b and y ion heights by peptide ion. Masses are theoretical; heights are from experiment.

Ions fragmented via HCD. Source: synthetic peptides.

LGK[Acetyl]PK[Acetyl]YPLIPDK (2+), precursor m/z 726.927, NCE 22
m/z=147.113 int=0.03 label=y1,
m/z=341.218 int=0.71 label=b3,
m/z=359.193 int=0.71 label=y3,
m/z=472.277 int=0.04 label=y4,
m/z=556.821 int=0.33 label=y9 2+,
m/z=608.377 int=0.05 label=b5,
m/z=641.874 int=0.29 label=y10 2+,
m/z=670.385 int=0.06 label=y11 2+,
m/z=682.413 int=0.12 label=y6,
m/z=771.440 int=0.13 label=b6,
m/z=845.477 int=0.06 label=y7,
m/z=981.577 int=0.05 label=b8,
m/z=1015.582 int=0.02 label=y8,
m/z=1094.661 int=0.55 label=b9,
m/z=1112.635 int=1.00 label=y9

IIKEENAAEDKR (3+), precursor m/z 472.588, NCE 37
m/z=152.111 int=0.01 label=y2 2+,
m/z=175.119 int=0.31 label=y1,
m/z=209.624 int=0.03 label=y3 2+,
m/z=227.175 int=0.07 label=b2,
m/z=303.214 int=1.00 label=y2,
m/z=309.664 int=0.04 label=y5 2+,
m/z=345.182 int=0.03 label=y6 2+,
m/z=402.204 int=0.02 label=y7 2+,
m/z=418.241 int=0.17 label=y3,
m/z=466.725 int=0.01 label=y8 2+,
m/z=484.313 int=0.02 label=b4,
m/z=531.247 int=0.03 label=y9 2+,
m/z=547.283 int=0.30 label=y4,
m/z=557.275 int=0.01 label=b10 2+,
m/z=595.294 int=0.23 label=y10 2+,
m/z=613.356 int=0.02 label=b5,
m/z=618.321 int=0.35 label=y5,
m/z=651.836 int=0.04 label=y11 2+,
m/z=689.358 int=0.17 label=y6,
m/z=727.398 int=0.04 label=b6,
m/z=798.436 int=0.02 label=b7,
m/z=803.401 int=0.14 label=y7,
m/z=932.443 int=0.18 label=y8,
m/z=1061.486 int=0.25 label=y9

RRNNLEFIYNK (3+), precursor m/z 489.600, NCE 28
m/z=147.113 int=0.26 label=y1,
m/z=214.130 int=0.01 label=b3 2+,
m/z=261.156 int=0.18 label=y2,
m/z=271.151 int=0.03 label=b4 2+,
m/z=392.215 int=0.30 label=b6 2+,
m/z=424.219 int=0.10 label=y3,
m/z=465.749 int=0.53 label=b7 2+,
m/z=522.291 int=0.91 label=b8 2+,
m/z=537.303 int=0.02 label=y4,
m/z=603.823 int=1.00 label=b9 2+,
m/z=660.844 int=0.78 label=b10 2+,
m/z=684.372 int=0.05 label=y5,
m/z=813.414 int=0.04 label=y6,
m/z=930.490 int=0.02 label=b7,
m/z=1043.574 int=0.04 label=b8

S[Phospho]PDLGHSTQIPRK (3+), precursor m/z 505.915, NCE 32
m/z=147.113 int=0.05 label=y1,
m/z=200.637 int=0.05 label=y3 2+,
m/z=265.058 int=0.06 label=b2,
m/z=371.732 int=0.06 label=y6 2+,
m/z=380.085 int=0.03 label=b3,
m/z=400.267 int=1.00 label=y3,
m/z=415.248 int=0.12 label=y7 2+,
m/z=483.778 int=0.31 label=y8 2+,
m/z=512.288 int=0.52 label=y9 2+,
m/z=513.351 int=0.31 label=y4,
m/z=568.830 int=0.94 label=y10 2+,
m/z=626.344 int=0.60 label=y11 2+,
m/z=641.409 int=0.35 label=y5,
m/z=674.870 int=0.54 label=y12 2+,
m/z=742.457 int=0.28 label=y6,
m/z=829.489 int=0.42 label=y7,
m/z=966.548 int=0.04 label=y8,
m/z=1023.569 int=0.05 label=y9

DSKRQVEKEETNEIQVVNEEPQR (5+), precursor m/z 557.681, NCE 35
m/z=175.119 int=0.38 label=y1,
m/z=200.619 int=0.14 label=y3 2+,
m/z=203.066 int=0.03 label=b2,
m/z=303.178 int=0.07 label=y2,
m/z=308.164 int=0.01 label=b5 2+,
m/z=386.683 int=0.01 label=y6 2+,
m/z=400.230 int=1.00 label=y3,
m/z=422.220 int=0.02 label=b7 2+,
m/z=482.239 int=0.03 label=b12 3+,
m/z=486.267 int=0.01 label=b8 2+,
m/z=487.262 int=0.03 label=b4,
m/z=525.253 int=0.34 label=b13 3+,
m/z=529.273 int=0.25 label=y4,
m/z=550.788 int=0.02 label=b9 2+,
m/z=562.948 int=0.11 label=b14 3+,
m/z=605.634 int=0.07 label=b15 3+,
m/z=615.321 int=0.06 label=b5,
m/z=638.657 int=0.02 label=b16 3+,
m/z=658.315 int=0.19 label=y5,
m/z=665.833 int=0.06 label=b11 2+,
m/z=670.844 int=0.03 label=y11 2+,
m/z=722.855 int=0.11 label=b12 2+,
m/z=772.358 int=0.51 label=y6,
m/z=778.389 int=0.08 label=y13 2+,
m/z=787.376 int=0.60 label=b13 2+,
m/z=842.910 int=0.04 label=y14 2+,
m/z=843.432 int=0.07 label=b7,
m/z=843.918 int=0.27 label=b14 2+,
m/z=871.427 int=0.07 label=y7,
m/z=907.948 int=0.20 label=b15 2+,
m/z=957.482 int=0.06 label=b16 2+

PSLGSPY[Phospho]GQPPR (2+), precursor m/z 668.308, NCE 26
m/z=175.119 int=0.04 label=y1,
m/z=185.092 int=0.18 label=b2,
m/z=272.172 int=0.04 label=y2,
m/z=298.176 int=0.15 label=b3,
m/z=355.198 int=0.12 label=b4,
m/z=369.224 int=0.36 label=y3,
m/z=442.230 int=0.29 label=b5,
m/z=447.697 int=0.37 label=y7 2+,
m/z=491.213 int=0.07 label=y8 2+,
m/z=497.283 int=0.01 label=y4,
m/z=519.724 int=0.03 label=y9 2+,
m/z=554.305 int=0.03 label=y5,
m/z=576.266 int=0.18 label=y10 2+,
m/z=619.782 int=0.05 label=y11 2+,
m/z=797.334 int=0.02 label=y6,
m/z=894.387 int=1.00 label=y7,
m/z=967.392 int=0.12 label=b9,
m/z=981.419 int=0.30 label=y8,
m/z=1038.440 int=0.44 label=y9,
m/z=1151.525 int=0.11 label=y10,
m/z=1238.557 int=0.07 label=y11

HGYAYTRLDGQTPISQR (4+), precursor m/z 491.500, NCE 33
m/z=175.119 int=0.14 label=y1,
m/z=195.088 int=0.30 label=b2,
m/z=300.677 int=0.32 label=y5 2+,
m/z=303.178 int=0.05 label=y2,
m/z=351.201 int=0.01 label=y6 2+,
m/z=358.151 int=0.13 label=b3,
m/z=390.210 int=0.74 label=y3,
m/z=424.234 int=0.01 label=y11 3+,
m/z=425.204 int=0.06 label=b7 2+,
m/z=429.188 int=0.14 label=b4,
m/z=481.746 int=0.03 label=b8 2+,
m/z=503.294 int=0.44 label=y4,
m/z=539.259 int=0.21 label=b9 2+,
m/z=567.770 int=0.32 label=b10 2+,
m/z=592.251 int=0.03 label=b5,
m/z=600.346 int=1.00 label=y5,
m/z=631.799 int=0.53 label=b11 2+,
m/z=682.323 int=0.11 label=b12 2+,
m/z=701.394 int=0.04 label=y6,
m/z=962.484 int=0.01 label=b8,
m/z=1134.533 int=0.02 label=b10

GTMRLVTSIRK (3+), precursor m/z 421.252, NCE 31
m/z=159.076 int=0.12 label=b2,
m/z=223.613 int=0.07 label=b4 2+,
m/z=252.169 int=0.07 label=y4 2+,
m/z=280.155 int=0.05 label=b5 2+,
m/z=302.692 int=0.20 label=y5 2+,
m/z=303.214 int=0.05 label=y2,
m/z=380.213 int=0.05 label=b7 2+,
m/z=416.298 int=0.17 label=y3,
m/z=446.218 int=0.32 label=b4,
m/z=486.819 int=0.12 label=y8 2+,
m/z=503.330 int=0.61 label=y4,
m/z=552.340 int=0.93 label=y9 2+,
m/z=558.321 int=0.05 label=b10 2+,
m/z=559.302 int=0.44 label=b5,
m/z=602.863 int=0.05 label=y10 2+,
m/z=604.378 int=1.00 label=y5,
m/z=658.370 int=0.20 label=b6,
m/z=703.446 int=0.05 label=y6

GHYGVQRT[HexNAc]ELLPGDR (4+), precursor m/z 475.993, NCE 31
m/z=175.119 int=0.27 label=y1,
m/z=195.088 int=0.94 label=b2,
m/z=222.614 int=0.31 label=y4 2+,
m/z=347.167 int=0.13 label=y3,
m/z=358.151 int=0.23 label=b3,
m/z=415.172 int=0.02 label=b4,
m/z=444.220 int=1.00 label=y4,
m/z=557.304 int=0.13 label=y5,
m/z=670.388 int=0.06 label=y6,
m/z=743.897 int=0.03 label=y11 2+

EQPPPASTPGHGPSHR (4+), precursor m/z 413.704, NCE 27
m/z=175.119 int=0.12 label=y1,
m/z=248.635 int=0.01 label=y4 2+,
m/z=258.108 int=0.18 label=b2,
m/z=277.146 int=0.04 label=y5 2+,
m/z=282.144 int=0.13 label=y8 3+,
m/z=312.178 int=0.02 label=y2,
m/z=315.827 int=0.01 label=y9 3+,
m/z=345.675 int=0.36 label=y6 2+,
m/z=355.161 int=0.13 label=b3,
m/z=374.186 int=0.13 label=y7 2+,
m/z=399.210 int=0.03 label=y3,
m/z=400.867 int=0.07 label=y12 3+,
m/z=422.712 int=1.00 label=y8 2+,
m/z=433.218 int=0.30 label=y13 3+,
m/z=452.214 int=0.42 label=b4,
m/z=465.569 int=0.15 label=y14 3+,
m/z=473.236 int=0.13 label=y9 2+,
m/z=496.263 int=0.21 label=y4,
m/z=508.255 int=0.03 label=y15 3+,
m/z=516.752 int=0.19 label=y10 2+,
m/z=549.267 int=0.02 label=b5,
m/z=552.271 int=0.14 label=y11 2+,
m/z=553.284 int=0.46 label=y5,
m/z=600.797 int=0.18 label=y12 2+,
m/z=620.304 int=0.03 label=b6,
m/z=649.323 int=0.07 label=y13 2+,
m/z=690.343 int=0.07 label=y6,
m/z=707.336 int=0.02 label=b7,
m/z=747.365 int=0.08 label=y7,
m/z=844.417 int=0.15 label=y8

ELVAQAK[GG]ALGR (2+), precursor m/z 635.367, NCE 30
m/z=175.119 int=0.09 label=y1,
m/z=232.140 int=0.27 label=y2,
m/z=243.134 int=0.56 label=b2,
m/z=342.202 int=0.17 label=b3,
m/z=345.224 int=0.10 label=y3,
m/z=365.222 int=0.03 label=y6 2+,
m/z=413.239 int=0.06 label=b4,
m/z=416.262 int=0.22 label=y4,
m/z=429.251 int=0.05 label=y7 2+,
m/z=464.770 int=0.16 label=y8 2+,
m/z=514.304 int=0.14 label=y9 2+,
m/z=612.335 int=0.05 label=b6,
m/z=658.399 int=0.30 label=y5,
m/z=729.437 int=0.61 label=y6,
m/z=857.495 int=0.50 label=y7,
m/z=928.532 int=1.00 label=y8,
m/z=1027.601 int=0.32 label=y9

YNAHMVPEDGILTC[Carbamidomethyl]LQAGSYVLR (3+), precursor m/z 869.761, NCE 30
m/z=175.119 int=0.22 label=y1,
m/z=288.203 int=0.13 label=y2,
m/z=387.271 int=0.06 label=y3,
m/z=486.210 int=0.15 label=b4,
m/z=550.335 int=0.10 label=y4,
m/z=557.735 int=0.23 label=b10 2+,
m/z=614.277 int=0.17 label=b11 2+,
m/z=617.250 int=0.33 label=b5,
m/z=637.367 int=0.13 label=y5,
m/z=670.819 int=0.10 label=b12 2+,
m/z=694.388 int=0.94 label=y6,
m/z=716.318 int=0.89 label=b6,
m/z=721.343 int=0.13 label=b13 2+,
m/z=765.425 int=0.89 label=y7,
m/z=893.484 int=1.00 label=y8,
m/z=1006.568 int=0.46 label=y9,
m/z=1057.441 int=0.04 label=b9,
m/z=1114.462 int=0.49 label=b10,
m/z=1166.599 int=0.47 label=y10,
m/z=1227.546 int=0.44 label=b11,
m/z=1267.646 int=0.54 label=y11,
m/z=1340.630 int=0.10 label=b12,
m/z=1380.730 int=0.19 label=y12

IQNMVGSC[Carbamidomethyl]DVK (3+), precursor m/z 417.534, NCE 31
m/z=147.113 int=0.20 label=y1,
m/z=242.150 int=0.53 label=b2,
m/z=246.181 int=0.35 label=y2,
m/z=356.193 int=1.00 label=b3,
m/z=361.208 int=0.05 label=y3,
m/z=487.233 int=0.13 label=b4,
m/z=521.239 int=0.04 label=y4,
m/z=608.271 int=0.04 label=y5,
m/z=665.292 int=0.32 label=y6,
m/z=764.361 int=0.06 label=y7